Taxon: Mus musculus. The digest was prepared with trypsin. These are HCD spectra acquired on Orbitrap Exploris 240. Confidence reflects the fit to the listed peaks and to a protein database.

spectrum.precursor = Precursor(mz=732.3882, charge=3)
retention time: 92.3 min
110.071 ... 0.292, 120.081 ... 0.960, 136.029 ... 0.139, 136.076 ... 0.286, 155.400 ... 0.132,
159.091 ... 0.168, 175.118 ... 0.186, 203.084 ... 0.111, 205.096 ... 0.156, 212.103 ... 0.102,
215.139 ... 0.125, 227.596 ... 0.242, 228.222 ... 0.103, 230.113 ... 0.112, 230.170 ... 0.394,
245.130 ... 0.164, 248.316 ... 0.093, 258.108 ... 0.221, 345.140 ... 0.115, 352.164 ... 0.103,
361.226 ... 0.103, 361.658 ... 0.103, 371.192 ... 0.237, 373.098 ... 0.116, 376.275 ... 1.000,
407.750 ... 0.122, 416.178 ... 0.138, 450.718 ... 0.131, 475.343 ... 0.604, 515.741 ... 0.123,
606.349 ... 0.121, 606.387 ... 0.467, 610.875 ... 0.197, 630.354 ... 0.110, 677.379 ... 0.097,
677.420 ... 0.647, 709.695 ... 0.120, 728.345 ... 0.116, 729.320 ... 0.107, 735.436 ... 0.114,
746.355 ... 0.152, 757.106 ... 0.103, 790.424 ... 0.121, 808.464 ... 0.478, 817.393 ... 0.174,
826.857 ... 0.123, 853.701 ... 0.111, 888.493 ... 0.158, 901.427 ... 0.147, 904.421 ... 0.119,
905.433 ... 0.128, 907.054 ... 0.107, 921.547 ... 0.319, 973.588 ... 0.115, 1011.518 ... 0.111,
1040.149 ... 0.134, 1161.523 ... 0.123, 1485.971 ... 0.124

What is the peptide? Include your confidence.
QELPFMATENIIMAMVK[TMT6plex]
Chance of being right: 0.99

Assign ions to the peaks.
- 376.275: y1
- 475.343: y2
- 606.387: y3
- 677.420: y4
- 808.464: y5
- 921.547: y6
- 258.108: b2
- 371.192: b3
- 746.355: b6
- 817.393: b7
- 1161.523: b10
- 630.354: y9-H2O^2
- 728.345: b6-H2O
- 729.320: b6-NH3
- 230.113: a2
- 203.084: internal MA
- 245.130: internal PF
- 345.140: internal TEN
- 416.178: internal ATEN
- 120.081: immonium F
- 230.170: cleaved tag

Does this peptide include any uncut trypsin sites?
None were missed.

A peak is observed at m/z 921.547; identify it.
That's y6 at m/z 921.547, in other words the last 6 residues (IMAMVK), charge 1+.

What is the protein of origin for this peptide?
Adenylosuccinate lyase (Adsl, P54822), residues 375 to 391.